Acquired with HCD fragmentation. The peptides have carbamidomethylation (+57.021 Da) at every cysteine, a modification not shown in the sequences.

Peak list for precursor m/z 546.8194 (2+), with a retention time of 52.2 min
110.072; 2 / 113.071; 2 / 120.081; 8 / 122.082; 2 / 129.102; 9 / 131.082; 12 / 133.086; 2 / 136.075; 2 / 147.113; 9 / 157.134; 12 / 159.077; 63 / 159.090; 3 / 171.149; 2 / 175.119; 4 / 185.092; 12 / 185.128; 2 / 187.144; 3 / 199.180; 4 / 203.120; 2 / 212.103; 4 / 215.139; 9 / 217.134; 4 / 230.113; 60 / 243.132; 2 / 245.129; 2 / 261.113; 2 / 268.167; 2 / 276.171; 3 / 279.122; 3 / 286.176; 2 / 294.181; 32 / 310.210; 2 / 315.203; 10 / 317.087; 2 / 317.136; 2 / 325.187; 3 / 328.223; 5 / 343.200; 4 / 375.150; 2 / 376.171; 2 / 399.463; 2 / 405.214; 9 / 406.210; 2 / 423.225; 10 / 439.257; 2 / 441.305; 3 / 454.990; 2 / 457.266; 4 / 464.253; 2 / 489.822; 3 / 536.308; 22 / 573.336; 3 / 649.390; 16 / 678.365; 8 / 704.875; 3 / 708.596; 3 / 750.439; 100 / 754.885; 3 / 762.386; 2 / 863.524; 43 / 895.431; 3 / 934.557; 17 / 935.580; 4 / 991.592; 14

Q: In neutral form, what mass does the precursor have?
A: That works out to 1091.624 Da: (m/z − 1.00728) × 2.

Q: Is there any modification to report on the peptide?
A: No modifications to list.

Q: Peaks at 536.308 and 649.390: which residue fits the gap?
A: They sit 113.082 apart, and that matches leucine or isoleucine (L/I) (residue mass 113.084).

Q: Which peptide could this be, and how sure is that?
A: TGAITLLEFK [very strong, 99%]

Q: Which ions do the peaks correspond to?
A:
mz,ion
120.081,imm. F
129.102,y1-H2O
131.082,a2
147.113,y1
157.134,internal-AI-CO
159.077,b2
185.128,internal-AI
187.144,internal-IT-CO
212.103,b3-H2O
215.139,internal-IT
230.113,b3
243.132,internal-LE
268.167,internal-AIT-H2O
276.171,y2-H2O
286.176,internal-AIT
294.181,y2
310.210,internal-ITL-H2O
315.203,a4
325.187,b4-H2O
328.223,internal-ITL
343.200,b4
405.214,y3-H2O
423.225,y3
441.305,internal-ITLL
457.266,internal-TLLE
536.308,y4
649.390,y5
750.439,y6
863.524,y7
934.557,y8

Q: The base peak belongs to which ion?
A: mz=750.439; ion=y6; description=the last 6 residues (TLLEFK), charge 1+

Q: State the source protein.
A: Intraflagellar transport protein 56 (IFT56, A0AVF1), residues 40 to 49.